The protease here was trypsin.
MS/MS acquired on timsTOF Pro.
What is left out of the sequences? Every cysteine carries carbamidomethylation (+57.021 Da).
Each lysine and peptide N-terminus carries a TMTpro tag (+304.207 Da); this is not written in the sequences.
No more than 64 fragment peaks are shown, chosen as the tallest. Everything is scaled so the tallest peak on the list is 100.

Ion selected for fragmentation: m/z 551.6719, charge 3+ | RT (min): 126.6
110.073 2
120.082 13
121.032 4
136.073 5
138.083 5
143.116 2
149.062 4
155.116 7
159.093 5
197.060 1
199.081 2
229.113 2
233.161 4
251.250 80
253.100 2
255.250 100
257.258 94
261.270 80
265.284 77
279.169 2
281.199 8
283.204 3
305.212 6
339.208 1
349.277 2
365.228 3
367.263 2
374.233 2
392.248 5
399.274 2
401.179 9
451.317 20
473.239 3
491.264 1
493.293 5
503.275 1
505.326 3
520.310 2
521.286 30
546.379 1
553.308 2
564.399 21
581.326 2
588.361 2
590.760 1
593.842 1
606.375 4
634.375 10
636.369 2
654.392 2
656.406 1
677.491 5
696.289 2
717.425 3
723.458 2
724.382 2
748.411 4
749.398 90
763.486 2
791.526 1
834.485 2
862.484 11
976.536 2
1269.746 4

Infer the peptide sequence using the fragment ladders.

The precursor at m/z 551.6719 with charge 3+ has a neutral mass of 1651.994 Da.

y series (read from the C-terminus; start 19.018, water plus a proton):
y1 451.317: +432.299 = K(+304.21)
y2 564.399: +113.082 = L/I
y3 677.491: +113.092 = L/I
y4 791.526: +114.035 = N
From the last y ion to the intact peptide (MH+): 861.48 = an unassigned stretch

b series, N-terminal end first, starting from the mass of a proton (1.007):
b1 392.248: +391.241 = S with the terminal +304.21
b2 521.286: +129.038 = E
b3 634.375: +113.089 = L/I
b4 749.398: +115.023 = D
b5 862.484: +113.086 = L/I
b6 976.536: +114.052 = N
What remains between the final b ion and the whole peptide (MH+, less water)? 658.45 = an unassigned stretch

The peptide in the match is SEIDLNLIK, at 1652.001 Da by calculation. Telling L from I takes more than these masses.

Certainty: very high
Fragment annotation: 451.32 y1, 564.40 y2, 677.49 y3, 791.53 y4, 392.25 b1, 521.29 b2, 634.38 b3, 749.40 b4, 862.48 b5, 976.54 b6, 503.28 b2-H2O, 493.29 a2, 606.38 a3, 834.49 a5, 305.21 cleaved tag